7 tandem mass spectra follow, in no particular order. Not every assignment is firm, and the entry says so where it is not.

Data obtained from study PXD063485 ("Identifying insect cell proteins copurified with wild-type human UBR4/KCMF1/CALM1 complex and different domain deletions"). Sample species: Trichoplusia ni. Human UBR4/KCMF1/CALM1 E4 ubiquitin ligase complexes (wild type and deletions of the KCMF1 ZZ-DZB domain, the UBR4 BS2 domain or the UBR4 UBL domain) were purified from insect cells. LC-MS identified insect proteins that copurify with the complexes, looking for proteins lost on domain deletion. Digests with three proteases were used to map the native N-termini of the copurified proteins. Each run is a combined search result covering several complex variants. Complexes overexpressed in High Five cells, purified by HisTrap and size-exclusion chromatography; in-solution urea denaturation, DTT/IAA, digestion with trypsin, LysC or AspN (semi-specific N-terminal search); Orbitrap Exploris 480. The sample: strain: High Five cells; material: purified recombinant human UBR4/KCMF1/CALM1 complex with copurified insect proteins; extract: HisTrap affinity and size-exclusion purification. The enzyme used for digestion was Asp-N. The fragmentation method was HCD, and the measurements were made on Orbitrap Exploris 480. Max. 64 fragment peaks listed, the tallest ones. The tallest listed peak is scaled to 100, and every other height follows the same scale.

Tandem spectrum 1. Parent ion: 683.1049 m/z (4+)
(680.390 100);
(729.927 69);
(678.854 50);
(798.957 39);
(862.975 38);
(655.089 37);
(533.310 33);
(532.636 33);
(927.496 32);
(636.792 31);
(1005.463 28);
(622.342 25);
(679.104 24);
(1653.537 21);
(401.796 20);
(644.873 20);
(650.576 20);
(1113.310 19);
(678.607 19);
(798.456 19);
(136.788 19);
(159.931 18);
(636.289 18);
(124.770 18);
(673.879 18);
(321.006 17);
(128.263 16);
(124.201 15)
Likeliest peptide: DETRNFLEEHVSGLLQRVRGSSSL - 60%; or something unlisted - 40%
Fragment assignments: y13 2+ = 680.390, y14 2+ = 729.927, precursor-NH3 4+ = 678.854, y16 2+ = 862.975, y15 3+ = 532.636, y17 2+ = 927.496, b8 = 1005.463, precursor-NH3 4+ isotope = 679.104, precursor-H2O 4+ = 678.607, y15 2+ = 798.456, b10 2+ = 636.289

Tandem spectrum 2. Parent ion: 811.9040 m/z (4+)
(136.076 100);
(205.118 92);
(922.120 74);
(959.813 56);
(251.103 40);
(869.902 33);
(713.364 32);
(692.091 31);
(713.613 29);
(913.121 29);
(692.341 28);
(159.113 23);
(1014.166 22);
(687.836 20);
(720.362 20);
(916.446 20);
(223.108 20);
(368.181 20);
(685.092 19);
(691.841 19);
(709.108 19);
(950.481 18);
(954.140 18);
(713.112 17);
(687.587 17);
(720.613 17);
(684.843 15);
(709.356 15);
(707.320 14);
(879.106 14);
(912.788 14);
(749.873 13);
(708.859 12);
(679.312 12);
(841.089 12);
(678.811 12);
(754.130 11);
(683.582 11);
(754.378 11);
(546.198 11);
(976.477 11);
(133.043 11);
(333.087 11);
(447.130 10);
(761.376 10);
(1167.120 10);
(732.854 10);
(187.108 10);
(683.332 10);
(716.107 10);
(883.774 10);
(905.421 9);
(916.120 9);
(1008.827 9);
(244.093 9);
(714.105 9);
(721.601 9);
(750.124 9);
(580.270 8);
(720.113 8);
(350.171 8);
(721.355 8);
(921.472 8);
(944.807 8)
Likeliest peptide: DGC[+57.0215]NVKYRPEHGPLDAWRKIQNEIYSV - 90%
Fragment assignments: immonium Y = 136.076, y2 = 205.118, b23 3+ = 922.120, b24 3+ = 959.813, int YS = 251.103, b15 2+ = 869.902, b25 3+ = 1014.166, int YS-CO = 223.108, y3 = 368.181, b12 2+ = 707.320, b22 3+ = 879.106, b11 2+ isotope = 679.312, b21 3+ = 841.089, b11 2+ = 678.811, b5 = 546.198, immonium C(cam) = 133.043, b3 = 333.087, b4 = 447.130, y2-H2O = 187.108, b16 2+ = 905.421, int NE = 244.093, b15 3+ = 580.270, y3-H2O = 350.171

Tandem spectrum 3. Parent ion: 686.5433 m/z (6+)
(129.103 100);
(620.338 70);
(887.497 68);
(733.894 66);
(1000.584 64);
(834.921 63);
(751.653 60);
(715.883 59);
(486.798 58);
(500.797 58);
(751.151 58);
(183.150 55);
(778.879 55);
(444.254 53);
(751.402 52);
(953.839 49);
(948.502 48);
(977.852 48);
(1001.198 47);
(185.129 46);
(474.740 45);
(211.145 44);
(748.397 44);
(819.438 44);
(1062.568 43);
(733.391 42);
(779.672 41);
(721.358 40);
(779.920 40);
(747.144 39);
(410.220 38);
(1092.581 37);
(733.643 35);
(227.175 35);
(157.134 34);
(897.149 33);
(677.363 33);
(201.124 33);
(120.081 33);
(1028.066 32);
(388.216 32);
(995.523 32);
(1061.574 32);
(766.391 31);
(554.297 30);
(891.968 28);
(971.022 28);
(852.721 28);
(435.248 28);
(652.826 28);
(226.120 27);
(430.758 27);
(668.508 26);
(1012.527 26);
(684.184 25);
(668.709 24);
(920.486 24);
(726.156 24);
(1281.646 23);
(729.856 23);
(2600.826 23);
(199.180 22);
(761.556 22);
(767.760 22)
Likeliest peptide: DKKGFTPLILAATAGHEKIVEILLNHGADIEAQSERTK - 90%
Fragment assignments: y1-H2O = 129.103, y5 = 620.338, b8 = 887.497, b9 = 1000.584, y15 2+ = 834.921, b9 2+ = 500.797, b8 2+ = 444.254, y26 3+ = 953.839, y28 3+ = 1001.198, y8 2+ = 474.740, y6 = 748.397, y7 = 819.438, y13 2+ = 721.358, y7 2+ = 410.220, b6 = 677.363, immonium F = 120.081, b8-H2O 2+ = 435.248, y12 2+ = 652.826, b2-H2O = 226.120, y18 2+ = 1012.527

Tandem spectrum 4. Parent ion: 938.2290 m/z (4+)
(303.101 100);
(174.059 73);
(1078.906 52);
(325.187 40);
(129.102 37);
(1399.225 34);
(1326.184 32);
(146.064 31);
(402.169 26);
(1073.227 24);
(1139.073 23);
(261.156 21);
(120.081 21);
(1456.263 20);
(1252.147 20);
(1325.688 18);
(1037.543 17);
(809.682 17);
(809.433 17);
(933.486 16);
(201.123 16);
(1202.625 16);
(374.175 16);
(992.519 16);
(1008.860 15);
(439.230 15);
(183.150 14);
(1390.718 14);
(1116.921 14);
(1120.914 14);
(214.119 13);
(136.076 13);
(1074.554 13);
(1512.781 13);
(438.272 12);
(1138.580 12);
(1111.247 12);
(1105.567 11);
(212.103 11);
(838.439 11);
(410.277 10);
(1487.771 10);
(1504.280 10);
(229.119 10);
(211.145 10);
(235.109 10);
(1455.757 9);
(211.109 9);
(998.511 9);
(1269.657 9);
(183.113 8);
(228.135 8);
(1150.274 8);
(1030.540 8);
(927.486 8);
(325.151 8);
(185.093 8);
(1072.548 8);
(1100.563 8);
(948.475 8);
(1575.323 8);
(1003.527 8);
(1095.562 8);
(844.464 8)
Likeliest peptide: [+42.0106]-MEVNPLNIFFVKSDSKGDRLLFRYPYTTDNK - 90%
Fragment assignments: b2 = 303.101, b1 = 174.059, y27 3+ = 1078.906, int NPL = 325.187, y1-H2O = 129.102, y23 2+ = 1399.225, y22 2+ isotope = 1326.184, a1 = 146.064, b3 = 402.169, y19 2+ isotope = 1139.073, y2 = 261.156, immonium F = 120.081, y24 2+ isotope = 1456.263, y21 2+ = 1252.147, y22 2+ = 1325.688, y17 2+ = 1037.543, int EV-CO = 201.123, y20 2+ = 1202.625, a3 = 374.175, y25 3+ = 1008.860, int NPLN = 439.230, int PL-CO = 183.150, y23-NH3 2+ = 1390.718, y28 3+ = 1116.921, int VN = 214.119, immonium Y = 136.076, y25 2+ = 1512.781, int PLNI = 438.272, y19 2+ = 1138.580, int NP = 212.103, y25-NH3 2+ = 1504.280, int EV = 229.119, int PL = 211.145, y24 2+ = 1455.757, int EV-H2O = 211.109, int LN = 228.135

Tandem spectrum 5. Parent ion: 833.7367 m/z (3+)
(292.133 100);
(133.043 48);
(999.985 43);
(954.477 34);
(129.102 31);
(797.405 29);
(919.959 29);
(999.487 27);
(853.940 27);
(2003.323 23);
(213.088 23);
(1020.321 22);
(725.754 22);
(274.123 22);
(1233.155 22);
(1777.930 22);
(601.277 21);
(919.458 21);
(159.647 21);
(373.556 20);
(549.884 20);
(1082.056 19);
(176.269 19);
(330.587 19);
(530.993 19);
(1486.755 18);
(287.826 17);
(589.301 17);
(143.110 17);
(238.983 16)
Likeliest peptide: DATEIAVSPRSLHSELMC[+57.0215]PIC[+57.0215]L - 90%
Fragment assignments: y2 = 292.133, immonium C(cam) = 133.043, b18 2+ isotope = 999.985, b15 2+ = 797.405, b17 2+ isotope = 919.959, b18 2+ = 999.487, b16 2+ = 853.940, y2-H2O = 274.123, b6 = 601.277, b17 2+ = 919.458

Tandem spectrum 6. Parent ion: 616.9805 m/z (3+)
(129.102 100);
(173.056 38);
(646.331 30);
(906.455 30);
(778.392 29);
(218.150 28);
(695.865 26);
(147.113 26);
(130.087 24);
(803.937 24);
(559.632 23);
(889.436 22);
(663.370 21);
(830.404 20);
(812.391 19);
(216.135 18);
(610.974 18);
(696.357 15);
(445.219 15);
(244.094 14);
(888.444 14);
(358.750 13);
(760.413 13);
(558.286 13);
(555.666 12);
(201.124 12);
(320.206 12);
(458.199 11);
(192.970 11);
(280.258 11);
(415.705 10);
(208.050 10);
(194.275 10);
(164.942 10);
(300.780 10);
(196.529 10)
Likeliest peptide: DGASKVGQSIQDKTSEAK - 99%
Fragment assignments: y1-H2O = 129.102, b2 = 173.056, y12 2+ = 646.331, y8 = 906.455, y7 = 778.392, y2 = 218.150, y13 2+ = 695.865, y1 = 147.113, y1-NH3 = 130.087, y16 3+ = 559.632, y8-NH3 = 889.436, y6 = 663.370, b9 = 830.404, b9-H2O = 812.391, int SK = 216.135, precursor-H2O 3+ = 610.974, y8-NH3 2+ = 445.219, b3 = 244.094, y8-H2O = 888.444, b6 = 558.286, y2-NH3 = 201.124, b9 2+ = 415.705

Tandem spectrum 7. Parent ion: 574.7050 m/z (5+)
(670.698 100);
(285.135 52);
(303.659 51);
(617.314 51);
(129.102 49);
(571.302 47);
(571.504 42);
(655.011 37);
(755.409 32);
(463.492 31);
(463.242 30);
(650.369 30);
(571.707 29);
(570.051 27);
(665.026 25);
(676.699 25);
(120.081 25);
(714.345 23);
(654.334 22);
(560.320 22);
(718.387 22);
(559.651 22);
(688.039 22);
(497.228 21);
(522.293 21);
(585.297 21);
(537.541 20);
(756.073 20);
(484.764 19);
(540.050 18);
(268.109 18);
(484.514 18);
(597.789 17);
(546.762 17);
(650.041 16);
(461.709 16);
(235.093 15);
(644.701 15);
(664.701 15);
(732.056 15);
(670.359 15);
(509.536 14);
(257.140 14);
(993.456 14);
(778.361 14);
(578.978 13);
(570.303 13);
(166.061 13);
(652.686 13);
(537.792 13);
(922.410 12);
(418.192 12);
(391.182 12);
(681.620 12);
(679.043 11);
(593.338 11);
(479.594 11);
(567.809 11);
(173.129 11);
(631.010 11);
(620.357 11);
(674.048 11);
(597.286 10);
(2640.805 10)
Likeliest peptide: DRLAEEHSKLQKKLTVASGGDSKKDE - 99%
Fragment assignments: y5 2+ = 303.659, precursor-NH3 5+ = 571.302, precursor-NH3 5+ isotope = 571.504, b21 3+ = 755.409, b17 3+ isotope = 650.369, precursor-NH3 5+ 2nd isotope = 571.707, b6 = 714.345, b11 2+ = 654.334, b12 2+ = 718.387, b14 3+ = 559.651, y10 2+ = 497.228, b5 = 585.297, y11 2+ = 546.762, b17 3+ = 650.041, y9 2+ = 461.709, y18 3+ = 644.701, y10 = 993.456, y7 = 778.361, y9 = 922.410, y8 2+ = 418.192, y3 = 391.182, b18 3+ = 679.043, b15 3+ = 593.338, y12 2+ = 597.286